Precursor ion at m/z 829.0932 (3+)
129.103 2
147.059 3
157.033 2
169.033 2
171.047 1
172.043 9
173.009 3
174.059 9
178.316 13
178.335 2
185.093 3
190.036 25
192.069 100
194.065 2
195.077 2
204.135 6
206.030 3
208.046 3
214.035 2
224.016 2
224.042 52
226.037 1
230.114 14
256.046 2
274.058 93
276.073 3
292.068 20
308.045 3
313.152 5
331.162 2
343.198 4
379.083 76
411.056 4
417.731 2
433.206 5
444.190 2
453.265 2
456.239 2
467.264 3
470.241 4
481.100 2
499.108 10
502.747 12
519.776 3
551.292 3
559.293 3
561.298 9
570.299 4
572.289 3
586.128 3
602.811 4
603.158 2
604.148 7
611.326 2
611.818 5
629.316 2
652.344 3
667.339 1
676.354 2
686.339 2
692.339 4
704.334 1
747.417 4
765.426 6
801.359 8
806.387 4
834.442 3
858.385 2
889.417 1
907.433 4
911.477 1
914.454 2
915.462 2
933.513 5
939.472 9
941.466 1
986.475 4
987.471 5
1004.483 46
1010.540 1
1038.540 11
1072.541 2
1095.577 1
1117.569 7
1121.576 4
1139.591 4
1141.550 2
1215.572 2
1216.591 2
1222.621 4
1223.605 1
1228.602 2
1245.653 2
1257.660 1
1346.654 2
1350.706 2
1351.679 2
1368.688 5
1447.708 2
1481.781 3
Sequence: TQLAHTLC(pam)VTTQLPTNMKGGN(deam)GK
Probability: 90%
Mods: propionamide on C8 and deamidation on N21 | Molecular formula: C104H177N31O35S2 | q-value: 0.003 | Measured neutral mass: 2484.258 Da | Residues whose order the peaks leave open: T1-Q2, A4-H5, T11-Q12, G19-N21, G22-K23
Annotation: y2 at 204.135, y5 at 433.206, y6 at 561.298, y7 at 692.339, y8 at 806.387, y9 at 907.433, y10 at 1004.483, y10(2+) at 502.747, y11 at 1117.569, y11(2+) at 559.293, y14 at 1447.708, b2 at 230.114, b3 at 343.198, b5 at 551.292, b6 at 652.344, b7 at 765.426, b8 at 939.472, b8(2+) at 470.241, b9 at 1038.540, b9(2+) at 519.776, b10 at 1139.591, b10(2+) at 570.299, b12 at 1368.688, b13 at 1481.781, y1-H2O at 129.103, y9-H2O at 889.417, y10-H2O at 986.475, y12-NH3 at 1228.602, b7-H2O at 747.417, b10-H2O at 1121.576, b11-H2O at 1222.621, b11-NH3 at 1223.605, b11-H2O(2+) at 611.818, b12-NH3 at 1351.679, a8 at 911.477, a9 at 1010.540, internal-PTN at 313.152, internal-TTQ at 331.162, internal-PTNM at 444.190, internal-PTNMK at 572.289, y10-H2O iso1 at 987.471

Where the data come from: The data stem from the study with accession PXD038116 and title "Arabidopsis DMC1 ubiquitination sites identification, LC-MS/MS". The sample: organism: Arabidopsis thaliana; material: recombinant DMC1 protein purified from Escherichia coli; treatment: in vitro ubiquitination assay. The sample was digested using trypsin. The spectra were recorded on Orbitrap Fusion Lumos.